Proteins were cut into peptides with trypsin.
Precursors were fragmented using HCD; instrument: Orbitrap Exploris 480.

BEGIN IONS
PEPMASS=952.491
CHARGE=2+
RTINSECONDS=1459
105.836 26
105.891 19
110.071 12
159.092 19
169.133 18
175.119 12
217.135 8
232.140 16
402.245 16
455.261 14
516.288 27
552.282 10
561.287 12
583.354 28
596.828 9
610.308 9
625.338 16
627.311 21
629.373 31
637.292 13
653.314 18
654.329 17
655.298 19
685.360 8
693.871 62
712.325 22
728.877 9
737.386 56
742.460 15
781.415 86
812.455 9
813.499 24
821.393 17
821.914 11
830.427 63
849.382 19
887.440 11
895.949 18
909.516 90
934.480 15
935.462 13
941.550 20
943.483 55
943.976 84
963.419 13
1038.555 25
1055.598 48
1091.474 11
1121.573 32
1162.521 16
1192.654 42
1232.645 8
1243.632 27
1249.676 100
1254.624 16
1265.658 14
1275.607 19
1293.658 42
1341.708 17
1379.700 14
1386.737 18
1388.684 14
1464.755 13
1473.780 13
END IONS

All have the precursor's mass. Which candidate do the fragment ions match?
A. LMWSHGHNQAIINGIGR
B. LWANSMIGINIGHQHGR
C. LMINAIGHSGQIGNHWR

Answer: A

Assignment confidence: firm, 99%
Fragment assignments:
y1 175.119
y2 232.140
y4 402.245
y5 516.288
y6 629.373
y7 742.460
y8 813.499
y9 941.550
y10 1055.598
y11 1192.654
y11^2+ 596.828
y12 1249.676
y12^2+ 625.338
y13 1386.737
y13^2+ 693.871
y14 1473.780
y14^2+ 737.386
y15^2+ 830.427
y16^2+ 895.949
b5 655.298
b6 712.325
b7 849.382
b8 963.419
b9 1091.474
b10 1162.521
b11 1275.607
b12 1388.684
y10-NH3 1038.555
y12-NH3 1232.645
y13-NH3^2+ 685.360
y14-NH3^2+ 728.877
y15-NH3^2+ 821.914
y16-NH3^2+ 887.440
b5-H2O 637.292
a2 217.135
a5 627.311
a7 821.393
parent-H2O^2+ 943.483
parent-NH3^2+ 943.976
Imm-H 110.071
Imm-W 159.092